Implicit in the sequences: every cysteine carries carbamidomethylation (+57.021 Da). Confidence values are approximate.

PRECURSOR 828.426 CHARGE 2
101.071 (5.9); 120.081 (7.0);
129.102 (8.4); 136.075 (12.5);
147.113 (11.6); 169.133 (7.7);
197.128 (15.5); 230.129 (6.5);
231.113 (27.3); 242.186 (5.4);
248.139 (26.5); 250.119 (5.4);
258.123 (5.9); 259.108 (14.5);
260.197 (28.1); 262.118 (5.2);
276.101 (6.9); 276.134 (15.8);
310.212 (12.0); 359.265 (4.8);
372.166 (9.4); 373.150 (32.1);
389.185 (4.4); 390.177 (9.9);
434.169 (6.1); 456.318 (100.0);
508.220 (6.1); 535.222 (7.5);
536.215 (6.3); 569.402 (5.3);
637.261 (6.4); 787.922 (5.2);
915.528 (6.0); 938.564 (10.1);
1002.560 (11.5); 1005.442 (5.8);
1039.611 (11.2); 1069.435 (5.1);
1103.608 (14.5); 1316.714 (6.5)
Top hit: QFNYTSAM(+15.99)QIPVLK
Est. probability: 0.99
Also possible: none
Modifications: oxidation on M8 | Formula: C75H118N18O22S | Calculated mass: 1654.8389 Da | Bond coverage: 10 of 13 | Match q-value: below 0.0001 | Protein match: Large ribosomal subunit protein uL5 (rplE, A0A0H5B2S4) | Position in protein: 21-34 | Organism: Prevotella intermedia | Neutral mass: 1654.837 Da | Residues whose order the peaks leave open: Q1-F2, A7-Q9
What each peak is:
ion	m/z
y1+	147.113
y2+	260.197
y3+	359.265
y4+	456.318
y5+	569.402
y8+	915.528
y9+	1002.560
y10+	1103.608
b2+	276.134
b3+	390.177
y1-H2O+	129.102
y2-H2O+	242.186
y9-CH4SO+	938.564
y10-CH4SO+	1039.611
y12-CH4SO+	1316.714
b2-H2O+	258.123
b2-NH3+	259.108
b3-H2O+	372.166
b3-NH3+	373.150
b4-NH3+	536.215
b5-NH3+	637.261
b9-H2O+	1069.435
a1+	101.071
a2+	248.139
internal-PV-CO	169.133
internal-PV	197.128
internal-FN	262.118
internal-M(+15.99)Q	276.101
internal-IPV	310.212
internal-M(+15.99)QI	389.185
internal-SAM(+15.99)Q	434.169
imm(F)	120.081
imm(Y)	136.075

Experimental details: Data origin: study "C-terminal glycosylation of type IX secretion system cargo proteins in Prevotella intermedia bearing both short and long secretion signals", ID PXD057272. The sample originates from Prevotella intermedia ATCC 25611 = DSM 20706. Sample details: strain: ATCC 25611; medium: brain-heart infusion and tryptic soy broth with hemin, vitamin K and cysteine; time: 24 h growth. Proteins were cut into peptides with trypsin. The instrument in this experiment was Orbitrap Fusion Lumos.